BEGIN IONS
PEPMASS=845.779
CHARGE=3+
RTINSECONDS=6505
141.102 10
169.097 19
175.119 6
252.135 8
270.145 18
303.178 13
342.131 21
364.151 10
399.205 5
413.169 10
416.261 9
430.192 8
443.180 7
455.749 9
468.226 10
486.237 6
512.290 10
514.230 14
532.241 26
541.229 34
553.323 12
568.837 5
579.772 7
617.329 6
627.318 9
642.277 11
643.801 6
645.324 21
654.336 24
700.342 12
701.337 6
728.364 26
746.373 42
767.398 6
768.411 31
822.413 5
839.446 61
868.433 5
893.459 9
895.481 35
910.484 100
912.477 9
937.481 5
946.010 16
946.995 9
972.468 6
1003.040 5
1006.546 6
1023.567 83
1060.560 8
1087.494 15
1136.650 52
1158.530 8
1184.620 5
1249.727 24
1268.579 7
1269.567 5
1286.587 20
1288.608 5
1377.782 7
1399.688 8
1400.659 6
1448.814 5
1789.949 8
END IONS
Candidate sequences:
1) PATFDLTPEDAQLLLAANTHLGAR (confidence 99%)
PTMs: none; Formula: C112H179N31O36; Matched intensity: 86%; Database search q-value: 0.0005; Measured neutral mass: 2534.315 Da; Specificity: one end was not made by the enzyme; Stretches of unproven order: P1-A2, F4-D5, P8-E9, N18-T19, G22-A23
Fragment assignments:
| m/z | ion |
|---|---|
| 175.119 | y1 +R |
| 303.178 | y3 +GA |
| 416.261 | y4 +L |
| 553.323 | y5 +H |
| 768.411 | y7 +NT |
| 839.446 | y8 +A |
| 910.484 | y9 +A |
| 455.749 | y9^2 |
| 1023.567 | y10 +L |
| 512.290 | y10^2 |
| 1136.650 | y11 +L |
| 568.837 | y11^2 |
| 1249.727 | y12 +L |
| 1377.782 | y13 +Q |
| 1448.814 | y14 +A |
| 1789.949 | y17 +PED |
| 895.481 | y17^2 |
| 946.010 | y18^2 +T |
| 169.097 | b2 +PA |
| 270.145 | b3 +T |
| 532.241 | b5 +FD |
| 645.324 | b6 +L |
| 746.373 | b7 +T |
| 972.468 | b9 +PE |
| 1087.494 | b10 +D |
| 1158.530 | b11 +A |
| 1286.587 | b12 +Q |
| 1399.688 | b13 +L |
| 822.413 | y8-NH3 |
| 893.459 | y9-NH3 |
| 1006.546 | y10-NH3 |
| 937.481 | y18-NH3^2 |
| 252.135 | b3-H2O |
| 399.205 | b4-H2O |
| 514.230 | b5-H2O |
| 627.318 | b6-H2O |
| 728.364 | b7-H2O |
| 1268.579 | b12-H2O |
| 1269.567 | b12-NH3 |
| 141.102 | a2 |
| 617.329 | a6 |
| 342.131 | internal-PED |
| 364.151 | internal-TFD |
| 413.169 | internal-PEDA |
| 443.180 | internal-TPED |
| 541.229 | internal-PEDAQ |

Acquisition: Experimental condition: organism: Saccharomyces cerevisiae. Digest: trypsin. The peptide ions were fragmented by HCD.